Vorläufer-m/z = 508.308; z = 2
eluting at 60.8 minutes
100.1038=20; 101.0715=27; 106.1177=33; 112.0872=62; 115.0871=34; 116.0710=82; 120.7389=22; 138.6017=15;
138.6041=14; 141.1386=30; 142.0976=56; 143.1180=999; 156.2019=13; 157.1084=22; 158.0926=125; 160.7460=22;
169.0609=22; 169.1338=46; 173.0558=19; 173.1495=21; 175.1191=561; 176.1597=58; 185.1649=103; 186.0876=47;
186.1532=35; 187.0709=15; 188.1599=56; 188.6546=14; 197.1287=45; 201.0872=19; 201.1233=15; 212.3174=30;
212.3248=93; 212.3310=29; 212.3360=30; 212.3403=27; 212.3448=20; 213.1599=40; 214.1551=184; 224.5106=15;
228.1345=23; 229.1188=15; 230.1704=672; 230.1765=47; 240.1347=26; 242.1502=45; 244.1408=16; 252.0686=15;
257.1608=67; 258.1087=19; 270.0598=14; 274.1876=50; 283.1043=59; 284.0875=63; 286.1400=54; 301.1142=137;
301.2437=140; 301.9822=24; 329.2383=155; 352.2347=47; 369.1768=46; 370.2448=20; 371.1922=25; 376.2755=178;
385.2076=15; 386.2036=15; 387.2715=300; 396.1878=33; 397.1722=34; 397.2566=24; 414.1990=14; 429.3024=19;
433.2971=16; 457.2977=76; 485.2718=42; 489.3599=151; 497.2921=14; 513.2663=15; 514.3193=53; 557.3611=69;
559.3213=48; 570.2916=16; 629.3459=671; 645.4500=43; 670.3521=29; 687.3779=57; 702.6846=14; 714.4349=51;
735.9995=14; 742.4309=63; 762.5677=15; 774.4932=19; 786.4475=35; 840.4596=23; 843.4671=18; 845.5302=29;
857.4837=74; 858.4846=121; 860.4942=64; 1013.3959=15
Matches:
1) (tmt)-VQGDLVR (secure)
PTMs: a TMT 6/10/11-plex tag on the N-terminus
Monoisotopic mass: 1014.6025 Da
Backbone bonds with an ion: 6 of 6
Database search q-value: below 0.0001
Neutral mass: 1014.601 Da
Residues the ladder does not order: none
Fragment annotation:
101.0715,Q immonium
112.0872,R-NH3 immonium
157.1084,y_1-H2O
158.0926,y_1-NH3
175.1191,y_1
230.1704,whole tag
257.1608,y_2-NH3
274.1876,y_2
286.1400,int GDL
301.1142,int QGD
301.2437,a_1
329.2383,b_1
370.2448,y_3-NH3
385.2076,int GDLV
387.2715,y_3
414.1990,int QGDL
429.3024,a_2
457.2977,b_2
485.2718,y_4-NH3
497.2921,b_3-NH3
514.3193,b_3
559.3213,y_5
629.3459,b_4
670.3521,y_6-NH3
687.3779,y_6
714.4349,a_5
742.4309,b_5

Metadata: Species of origin: Drosophila melanogaster. Recorded for this sample: material: whole embryos; time: 3-5 h after egg laying (post-MZT); extract: iPOND streptavidin pull-down of EdU-labelled nascent chromatin; multiplexed conditions: EdU pulse and thymidine chase replicates. Proteolytic enzyme: trypsin. Fragmented using HCD.